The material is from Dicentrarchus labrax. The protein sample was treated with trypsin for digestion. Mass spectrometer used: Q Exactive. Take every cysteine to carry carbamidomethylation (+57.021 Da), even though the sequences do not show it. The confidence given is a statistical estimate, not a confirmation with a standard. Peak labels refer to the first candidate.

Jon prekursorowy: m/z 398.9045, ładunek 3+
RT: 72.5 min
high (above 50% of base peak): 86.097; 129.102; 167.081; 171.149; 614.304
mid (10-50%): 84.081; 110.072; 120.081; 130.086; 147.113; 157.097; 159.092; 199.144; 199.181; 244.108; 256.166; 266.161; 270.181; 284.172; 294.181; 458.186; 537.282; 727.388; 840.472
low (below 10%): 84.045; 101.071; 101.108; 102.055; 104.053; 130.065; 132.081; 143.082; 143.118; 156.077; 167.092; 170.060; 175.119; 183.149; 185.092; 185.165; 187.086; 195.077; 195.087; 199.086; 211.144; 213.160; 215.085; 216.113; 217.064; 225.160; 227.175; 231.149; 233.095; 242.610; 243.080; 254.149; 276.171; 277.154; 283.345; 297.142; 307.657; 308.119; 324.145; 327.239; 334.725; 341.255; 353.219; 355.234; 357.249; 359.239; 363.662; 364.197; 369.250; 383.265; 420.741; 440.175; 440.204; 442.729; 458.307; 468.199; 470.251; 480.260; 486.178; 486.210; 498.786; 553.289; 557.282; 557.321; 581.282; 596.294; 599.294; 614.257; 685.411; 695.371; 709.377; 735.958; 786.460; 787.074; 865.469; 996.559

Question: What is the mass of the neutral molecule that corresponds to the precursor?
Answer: 1193.692 Da; that is (m/z − 1.00728) times 3.

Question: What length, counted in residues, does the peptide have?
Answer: Length: 11 residues.

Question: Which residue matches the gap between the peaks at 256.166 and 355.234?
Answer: The match is valine (V): gap 99.068, residue mass 99.068.

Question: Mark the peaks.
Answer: y1 = 147.113, y2 = 284.172, y3 = 470.251, y4 = 557.282, y5 = 614.304, y5^2 = 307.657, y6 = 727.388, y6^2 = 364.197, y7 = 840.472, y7^2 = 420.741, y9 = 996.559, y9^2 = 498.786, b2 = 199.144, b3 = 256.166, b4 = 355.234, y1-H2O = 129.102, y1-NH3 = 130.086, y2-H2O = 266.161, y5-H2O = 596.294, y6-H2O = 709.377, a2 = 171.149, a4 = 327.239, internal-VG = 157.097, internal-VL-CO = 185.165, internal-LL-CO = 199.181, internal-VL = 213.160, internal-LL = 227.175, internal-GVL = 270.181, internal-WH = 324.145, internal-VGVL = 369.250, internal-GVLL = 383.265, internal-GSWH = 468.199, immonium K-NH3 = 84.081, immonium L/I = 86.097, immonium K = 101.108, immonium H = 110.072, immonium W = 159.092

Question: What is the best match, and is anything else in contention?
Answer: VVGVLLGSWHK
Probability correct: 0.99

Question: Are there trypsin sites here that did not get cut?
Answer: No, none.